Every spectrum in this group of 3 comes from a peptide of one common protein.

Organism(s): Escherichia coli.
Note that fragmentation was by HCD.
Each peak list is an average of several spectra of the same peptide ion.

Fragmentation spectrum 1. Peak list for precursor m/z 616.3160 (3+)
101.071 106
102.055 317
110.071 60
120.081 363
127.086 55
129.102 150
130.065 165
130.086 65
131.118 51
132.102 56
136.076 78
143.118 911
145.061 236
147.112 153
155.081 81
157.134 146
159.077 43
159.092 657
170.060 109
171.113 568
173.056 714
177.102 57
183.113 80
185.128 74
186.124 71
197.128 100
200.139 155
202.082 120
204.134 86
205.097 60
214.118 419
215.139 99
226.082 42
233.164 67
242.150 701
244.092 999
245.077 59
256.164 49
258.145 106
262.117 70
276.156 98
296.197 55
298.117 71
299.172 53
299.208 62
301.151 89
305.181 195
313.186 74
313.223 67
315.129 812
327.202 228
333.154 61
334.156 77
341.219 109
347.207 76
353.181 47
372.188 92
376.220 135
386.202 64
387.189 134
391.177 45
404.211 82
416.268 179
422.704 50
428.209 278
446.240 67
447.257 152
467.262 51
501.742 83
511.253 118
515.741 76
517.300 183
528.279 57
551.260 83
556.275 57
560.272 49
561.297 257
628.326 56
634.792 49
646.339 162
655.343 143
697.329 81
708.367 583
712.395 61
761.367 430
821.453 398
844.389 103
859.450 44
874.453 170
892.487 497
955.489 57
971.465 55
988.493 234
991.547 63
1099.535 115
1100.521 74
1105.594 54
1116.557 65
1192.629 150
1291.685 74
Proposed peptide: GLAVGFWQNLDELQEK
Match probability: 99%
Could also be: none close
Fragment assignments:
143.12  a2
242.15  b3
159.09  immonium W
171.11  b2
761.37  y6
120.08  immonium F
102.06  immonium E
988.49  y8
517.30  y4
874.45  y7
130.07  y2-NH3 2+
646.34  y5
147.11  y1
129.10  y1-H2O
387.19  y3-NH3
1099.54  y9-NH3
341.22  b4
258.15  y2-H2O
101.07  immonium Q
276.16  y2
404.21  y3
1100.52  y9-NH3 M+1
313.22  a4
130.09  y1-NH3
1116.56  y9
386.20  y3-H2O
955.49  b9-H2O
628.33  y5-H2O
971.47  y8-NH3
391.18  GFW internal
859.45  b8

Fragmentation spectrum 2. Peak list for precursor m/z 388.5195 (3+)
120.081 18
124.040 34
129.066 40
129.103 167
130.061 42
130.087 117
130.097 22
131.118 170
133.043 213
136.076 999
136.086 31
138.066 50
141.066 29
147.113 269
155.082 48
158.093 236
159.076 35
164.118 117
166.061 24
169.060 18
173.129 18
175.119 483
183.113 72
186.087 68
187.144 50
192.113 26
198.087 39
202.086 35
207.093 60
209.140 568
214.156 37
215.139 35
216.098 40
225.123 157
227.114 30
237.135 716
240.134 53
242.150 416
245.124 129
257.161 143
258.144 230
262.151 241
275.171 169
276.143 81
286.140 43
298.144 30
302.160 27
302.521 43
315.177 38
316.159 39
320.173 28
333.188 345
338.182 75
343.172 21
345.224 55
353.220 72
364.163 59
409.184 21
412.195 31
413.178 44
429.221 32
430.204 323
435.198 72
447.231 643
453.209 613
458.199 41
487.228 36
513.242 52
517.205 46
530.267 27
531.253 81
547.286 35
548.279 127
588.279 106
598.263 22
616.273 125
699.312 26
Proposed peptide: HVTDYTNASR
Match probability: 99%
Could also be: none close
Fragment assignments:
136.08  immonium Y
237.14  b2
447.23  y4
453.21  b4
209.14  a2
175.12  y1
333.19  y3
430.20  y4-NH3
262.15  y2
158.09  y1-NH3
245.12  y2-NH3
548.28  y5
616.27  b5
588.28  a5
531.25  y5-NH3
338.18  b3
435.20  b4-H2O
186.09  NA internal
216.10  TN internal
198.09  TN-H2O internal
316.16  y3-NH3
315.18  y3-H2O
159.08  AS internal
429.22  y4-H2O
141.07  AS-H2O internal
320.17  b3-H2O
530.27  y5-H2O
699.31  b6-H2O
598.26  b5-H2O

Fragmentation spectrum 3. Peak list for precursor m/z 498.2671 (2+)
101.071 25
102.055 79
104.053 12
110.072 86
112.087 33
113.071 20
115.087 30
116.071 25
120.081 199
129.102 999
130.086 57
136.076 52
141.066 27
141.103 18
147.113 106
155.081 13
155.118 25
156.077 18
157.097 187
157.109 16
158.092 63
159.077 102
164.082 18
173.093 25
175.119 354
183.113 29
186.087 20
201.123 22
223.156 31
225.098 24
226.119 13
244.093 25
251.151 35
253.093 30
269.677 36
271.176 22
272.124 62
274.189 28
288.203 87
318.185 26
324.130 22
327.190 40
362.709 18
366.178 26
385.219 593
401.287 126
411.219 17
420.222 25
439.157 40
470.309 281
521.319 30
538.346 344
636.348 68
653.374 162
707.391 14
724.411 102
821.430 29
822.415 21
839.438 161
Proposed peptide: GVN[Deamidated]AN[Deamidated]HIIR
Match probability: 99%
Could also be: none close
Fragment assignments:
129.10  a2
175.12  y1
538.35  y4
157.10  b2
653.37  y5
839.44  y7
401.29  y3
724.41  y6
288.20  y2
110.07  immonium H
636.35  y5-NH3
158.09  y1-NH3
272.12  b3
327.19  y5 2+
439.16  N[Deamidated]AN[Deamidated]H internal
269.68  y4 2+
251.15  HI internal
112.09  immonium R-NH3
223.16  HI-CO internal
253.09  N[Deamidated]H internal
521.32  y4-NH3
366.18  N[Deamidated]HI internal
420.22  y7 2+
225.10  N[Deamidated]H-CO internal
324.13  AN[Deamidated]H internal
271.18  y2-NH3
822.42  y7-NH3
362.71  y6 2+
157.11  y1-H2O

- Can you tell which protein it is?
  Glycerol kinase (glpK, P0A6F3).

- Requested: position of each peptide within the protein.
  HVTDYTNASR (180-189), GVNANHIIR (371-379), GLAVGFWQNLDELQEK (449-464).

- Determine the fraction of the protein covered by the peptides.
  35 of the 502 residues, or 7%.